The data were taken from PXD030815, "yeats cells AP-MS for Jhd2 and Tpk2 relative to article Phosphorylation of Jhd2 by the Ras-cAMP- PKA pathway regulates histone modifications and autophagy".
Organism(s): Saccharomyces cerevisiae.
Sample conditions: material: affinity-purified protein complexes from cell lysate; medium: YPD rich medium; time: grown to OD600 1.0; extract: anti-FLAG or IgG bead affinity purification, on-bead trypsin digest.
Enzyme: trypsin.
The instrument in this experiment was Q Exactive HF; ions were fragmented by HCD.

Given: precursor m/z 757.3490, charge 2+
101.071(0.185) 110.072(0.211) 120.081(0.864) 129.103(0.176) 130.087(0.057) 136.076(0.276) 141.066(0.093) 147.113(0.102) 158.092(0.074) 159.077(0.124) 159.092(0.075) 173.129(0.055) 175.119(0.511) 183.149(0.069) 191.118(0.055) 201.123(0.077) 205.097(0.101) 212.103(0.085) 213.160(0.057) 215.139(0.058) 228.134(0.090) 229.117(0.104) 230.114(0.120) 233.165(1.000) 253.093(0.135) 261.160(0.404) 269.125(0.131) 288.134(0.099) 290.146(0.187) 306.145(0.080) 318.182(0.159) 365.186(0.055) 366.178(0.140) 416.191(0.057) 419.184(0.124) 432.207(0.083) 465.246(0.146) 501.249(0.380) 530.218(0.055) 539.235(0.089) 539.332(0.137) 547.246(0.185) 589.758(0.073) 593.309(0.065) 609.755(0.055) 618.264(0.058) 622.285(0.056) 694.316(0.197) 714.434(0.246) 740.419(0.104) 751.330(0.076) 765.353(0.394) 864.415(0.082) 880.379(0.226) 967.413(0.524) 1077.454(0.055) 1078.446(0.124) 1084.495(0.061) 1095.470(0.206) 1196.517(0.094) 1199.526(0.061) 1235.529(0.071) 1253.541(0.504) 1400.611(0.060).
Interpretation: IFGTQSDAFQEDR
P(correct): 0.99
PTMs: none
Chemical formula: C65H96N18O24
Cleavage: one end was not made by the enzyme
Residues the ladder does not order: Q10-E11
Labelled peaks: y1 at 175.12, y2 at 290.15, y4 at 547.25, y5 at 694.32, y6 at 765.35, y7 at 880.38, y8 at 967.41, y9 at 1095.47, y10 at 1196.52, y11 at 1253.54, y12 at 1400.61, b2 at 261.16, b3 at 318.18, y1-NH3 at 158.09, y4-NH3 at 530.22, y9-H2O at 1077.45, y9-NH3 at 1078.45, y9-H2O++ at 539.24, y10-H2O++ at 589.76, y11-H2O at 1235.53, y11-H2O++ at 618.26, a2 at 233.17, int. GT-H2O at 141.07, int. GT at 159.08, int. FG at 205.10, int. TQ-H2O at 212.10, int. TQ at 230.11, int. FGT-H2O at 288.13, int. FGT at 306.15, imm. Q at 101.07, imm. F at 120.08